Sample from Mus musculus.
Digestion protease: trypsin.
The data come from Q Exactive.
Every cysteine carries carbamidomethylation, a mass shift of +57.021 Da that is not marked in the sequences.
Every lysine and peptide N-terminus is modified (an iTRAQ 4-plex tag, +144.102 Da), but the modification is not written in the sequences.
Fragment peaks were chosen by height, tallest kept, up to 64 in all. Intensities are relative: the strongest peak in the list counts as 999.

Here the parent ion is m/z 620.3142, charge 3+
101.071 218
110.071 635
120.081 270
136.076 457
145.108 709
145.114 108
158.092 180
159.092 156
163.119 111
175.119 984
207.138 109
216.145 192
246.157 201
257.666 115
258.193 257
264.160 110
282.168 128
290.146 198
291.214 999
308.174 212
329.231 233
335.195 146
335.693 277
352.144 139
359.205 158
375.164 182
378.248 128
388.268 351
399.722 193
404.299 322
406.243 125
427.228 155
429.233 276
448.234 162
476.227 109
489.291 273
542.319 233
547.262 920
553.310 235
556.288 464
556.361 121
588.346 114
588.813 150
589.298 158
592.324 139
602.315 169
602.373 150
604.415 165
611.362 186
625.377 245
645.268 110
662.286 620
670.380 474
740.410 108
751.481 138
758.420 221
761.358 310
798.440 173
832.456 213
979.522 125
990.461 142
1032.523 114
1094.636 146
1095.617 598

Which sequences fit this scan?
1. HFLQQATQVN[Deamidated]AWDR	0.99

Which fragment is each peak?
y1+ = 175.119; y4+ = 547.262; intact tag = 145.108; imm(H) = 110.071; y5+ = 662.286; b4+ = 670.380; y6+ = 761.358; b4++ = 335.693; b2+ = 429.233; imm(F) = 120.081; b3+ = 542.319; imm(Q) = 101.071; y2+ = 290.146; b5++ = 399.722; y1-NH3+ = 158.092; b5+ = 798.440; imm(W) = 159.092; y8+ = 990.461; b1+ = 282.168; y5-NH3+ = 645.268; y3+ = 476.227

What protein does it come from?
Nuclear pore glycoprotein p62 (Nup62, Q63850), residues 354 to 367.

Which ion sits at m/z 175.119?
m/z 175.119 is assigned as y1+, that is, the last residue (R), charge 1+.